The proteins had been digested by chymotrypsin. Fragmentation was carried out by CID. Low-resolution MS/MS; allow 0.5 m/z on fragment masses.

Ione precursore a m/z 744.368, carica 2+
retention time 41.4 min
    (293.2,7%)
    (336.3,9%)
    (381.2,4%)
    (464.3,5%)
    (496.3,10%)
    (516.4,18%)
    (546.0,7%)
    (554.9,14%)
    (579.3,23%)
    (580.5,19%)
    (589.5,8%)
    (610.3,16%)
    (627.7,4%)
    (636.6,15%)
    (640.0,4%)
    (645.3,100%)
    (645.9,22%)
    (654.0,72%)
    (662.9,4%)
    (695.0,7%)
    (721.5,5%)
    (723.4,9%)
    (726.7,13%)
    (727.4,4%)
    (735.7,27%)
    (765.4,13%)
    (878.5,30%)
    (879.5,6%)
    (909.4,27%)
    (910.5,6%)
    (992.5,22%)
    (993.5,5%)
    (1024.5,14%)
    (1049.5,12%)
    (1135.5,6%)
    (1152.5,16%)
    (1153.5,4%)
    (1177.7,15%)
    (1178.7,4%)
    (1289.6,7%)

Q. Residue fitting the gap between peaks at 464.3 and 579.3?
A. The separation is 115.0, consistent with aspartate (D) at residue mass 115.0.

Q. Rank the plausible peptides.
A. VVHQDWLNGKEY (prob. 99%)

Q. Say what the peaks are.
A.
* 645.3 = y(10)^2+
* 654.0 = b(11)^2+
* 878.5 = b(7)
* 909.4 = y(7)
* 735.7 = p-18^2+
* 579.3 = b(5)
* 992.5 = b(8)
* 610.3 = y(5)
* 1152.5 = y(9)
* 1177.7 = b(10)
* 1024.5 = y(8)
* 765.4 = b(6)
* 1049.5 = b(9)
* 496.3 = y(4)
* 723.4 = y(6)
* 336.3 = b(3)
* 589.5 = b(10)^2+
* 293.2 = y(2)-18
* 695.0 = y(11)^2+
* 1135.5 = y(9)-17
* 879.5 = b(7) iso1
* 910.5 = y(7) iso1
* 464.3 = b(4)
* 993.5 = b(8) iso1
* 1178.7 = b(10) iso1
* 1153.5 = y(9) iso1

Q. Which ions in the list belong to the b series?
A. b3, b4, b5, b6, b7, b8, b9, b10 and b11.